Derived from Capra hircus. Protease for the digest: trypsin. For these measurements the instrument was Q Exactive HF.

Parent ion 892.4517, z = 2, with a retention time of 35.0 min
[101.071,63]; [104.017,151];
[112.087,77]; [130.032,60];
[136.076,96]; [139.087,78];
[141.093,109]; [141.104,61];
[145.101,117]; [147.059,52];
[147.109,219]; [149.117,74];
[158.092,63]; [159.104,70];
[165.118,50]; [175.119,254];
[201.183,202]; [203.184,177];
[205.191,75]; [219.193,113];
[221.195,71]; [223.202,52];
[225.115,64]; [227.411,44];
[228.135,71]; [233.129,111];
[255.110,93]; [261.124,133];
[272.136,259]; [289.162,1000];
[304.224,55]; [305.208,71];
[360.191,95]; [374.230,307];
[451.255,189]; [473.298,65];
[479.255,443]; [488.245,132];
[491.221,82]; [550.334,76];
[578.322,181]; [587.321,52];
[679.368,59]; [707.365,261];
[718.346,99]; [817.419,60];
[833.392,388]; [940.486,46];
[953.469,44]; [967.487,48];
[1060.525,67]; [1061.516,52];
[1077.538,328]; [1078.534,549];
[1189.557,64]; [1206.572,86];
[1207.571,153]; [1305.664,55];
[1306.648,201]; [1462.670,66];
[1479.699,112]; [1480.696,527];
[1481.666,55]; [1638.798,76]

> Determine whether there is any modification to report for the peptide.
Yes, the peptide bears an iTRAQ 8-plex tag on the N-terminus and propionamide on C1.

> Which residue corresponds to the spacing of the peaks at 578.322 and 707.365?
Peak-to-peak difference 129.043; matches glutamate (E), residue mass 129.043.

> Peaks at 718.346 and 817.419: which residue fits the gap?
A gap of 99.073 fits valine (V), residue mass 99.068.

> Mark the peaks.
y1 +R at 175.119, y2 +N at 289.162, y4 +SD at 491.221, y6 +QV at 718.346, y7 +V at 817.419, y9 +PY at 1077.538, y10 +E at 1206.572, y11 +V at 1305.664, b1 +[iTRAQ8plex]-C[Propionamide] at 479.255, b2 +V at 578.322, b3 +E at 707.365, b5 +PY at 967.487, y1-NH3 at 158.092, y2-NH3 at 272.136, y9-NH3 at 1060.525, y10-NH3 at 1189.557, a2 at 550.334, a3 at 679.368, internal-PYV at 360.191, internal-PYVQV at 587.321, immonium Q at 101.071, immonium R-NH3 at 112.087, immonium Y at 136.076

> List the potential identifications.
1) [iTRAQ8plex]-C[Propionamide]VEPYVQVSDNR | 0.90

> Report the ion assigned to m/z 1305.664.
That peak, m/z 1305.664, is y11: the last 11 residues (VEPYVQVSDNR), charge 1+.

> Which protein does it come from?
EGF-containing fibulin-like extracellular matrix protein 2 (EFEMP2, A0A452EXQ1), residues 315 to 326.

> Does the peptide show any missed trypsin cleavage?
None were missed.

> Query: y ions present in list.
y1, y2, y4, y6, y7, y9, y10 and y11.